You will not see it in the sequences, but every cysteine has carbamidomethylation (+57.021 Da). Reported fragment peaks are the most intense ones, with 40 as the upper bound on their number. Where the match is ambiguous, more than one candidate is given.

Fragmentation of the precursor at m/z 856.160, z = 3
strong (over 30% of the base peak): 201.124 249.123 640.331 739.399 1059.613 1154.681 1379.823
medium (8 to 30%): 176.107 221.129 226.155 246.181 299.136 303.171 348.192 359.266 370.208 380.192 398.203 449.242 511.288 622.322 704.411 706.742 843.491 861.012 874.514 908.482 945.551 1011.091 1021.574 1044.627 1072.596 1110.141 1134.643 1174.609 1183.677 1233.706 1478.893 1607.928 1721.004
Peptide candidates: {"SIFTPGGSVIEVPKPTIGANEILVK": 0.99}
Elemental formula: C118H196N28O35 | Intensity explained: 70% | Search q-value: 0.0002 | Protein match: Enoyl reductase (ER) domain-containing protein (BJF96_g7639, A0A2J8E3R8) | Taxon: Verticillium dahliae | Measured neutral mass: 2565.458 Da | Order taken from the database: S1-I2, G6-V9, P13-K14, P15-I17, G18-I22, V24-K25
Annotated peaks:
201.124,b2
221.129,internal-FT-CO
226.155,internal-PK
246.181,y2
249.123,internal-FT
299.136,internal-PGGS
348.192,b3
359.266,y3
398.203,internal-PGGSV
449.242,b4
511.288,internal-PGGSVI
843.491,y8
861.012,y16++
945.551,y18-NH3++
1011.091,y20++
1059.613,y21++
1110.141,y22++
1154.681,y11
1183.677,y23++
1379.823,y13
1478.893,y14
1607.928,y15
1721.004,y16

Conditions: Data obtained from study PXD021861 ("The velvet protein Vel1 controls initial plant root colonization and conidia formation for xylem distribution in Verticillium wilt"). Source species: Verticillium dahliae JR2. Experimental condition: strain: JR2; material: vegetative mycelium; medium: potato dextrose medium; time: 72 h growth; extract: GFP-Trap affinity pull-down eluate. Protease: trypsin. Peptides were fragmented with HCD and the spectra were recorded on Q Exactive HF.